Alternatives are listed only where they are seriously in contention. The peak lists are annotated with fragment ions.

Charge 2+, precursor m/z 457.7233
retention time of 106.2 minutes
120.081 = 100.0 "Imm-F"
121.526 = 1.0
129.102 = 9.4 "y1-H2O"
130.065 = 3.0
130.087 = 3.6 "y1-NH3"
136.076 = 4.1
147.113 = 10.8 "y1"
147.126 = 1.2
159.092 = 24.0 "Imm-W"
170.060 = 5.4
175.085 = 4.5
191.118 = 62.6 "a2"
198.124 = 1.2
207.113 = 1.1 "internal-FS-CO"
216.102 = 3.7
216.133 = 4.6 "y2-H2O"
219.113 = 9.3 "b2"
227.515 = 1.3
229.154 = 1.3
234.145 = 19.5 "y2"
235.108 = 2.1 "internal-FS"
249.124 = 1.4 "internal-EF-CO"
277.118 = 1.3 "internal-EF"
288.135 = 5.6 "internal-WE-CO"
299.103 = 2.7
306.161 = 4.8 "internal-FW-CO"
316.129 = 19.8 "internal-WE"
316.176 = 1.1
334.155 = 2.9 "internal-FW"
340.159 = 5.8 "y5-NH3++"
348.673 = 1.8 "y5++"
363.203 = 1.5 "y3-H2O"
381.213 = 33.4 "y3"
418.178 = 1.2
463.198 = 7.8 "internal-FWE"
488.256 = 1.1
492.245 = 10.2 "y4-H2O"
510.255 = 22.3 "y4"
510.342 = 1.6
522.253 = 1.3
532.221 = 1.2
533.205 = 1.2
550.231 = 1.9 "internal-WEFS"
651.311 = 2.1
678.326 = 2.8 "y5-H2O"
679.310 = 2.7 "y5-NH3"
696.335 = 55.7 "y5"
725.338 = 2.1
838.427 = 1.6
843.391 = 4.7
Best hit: AFWEFSK
Certainty: very strong
Mods: none; Calculated mass: 913.4334 Da; Precursor error: -1.5 ppm; Share of listed intensity explained: 90%; Backbone bonds with an ion: 5 of 6; From protein: Glycerol-3-phosphate dehydrogenase, mitochondrial (GUT2, P32191); Residues: 123-129

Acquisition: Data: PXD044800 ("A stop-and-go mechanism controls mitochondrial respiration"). The sample material stems from Saccharomyces cerevisiae. Cleaved with trypsin. Analysis was carried out on Orbitrap Exploris 480.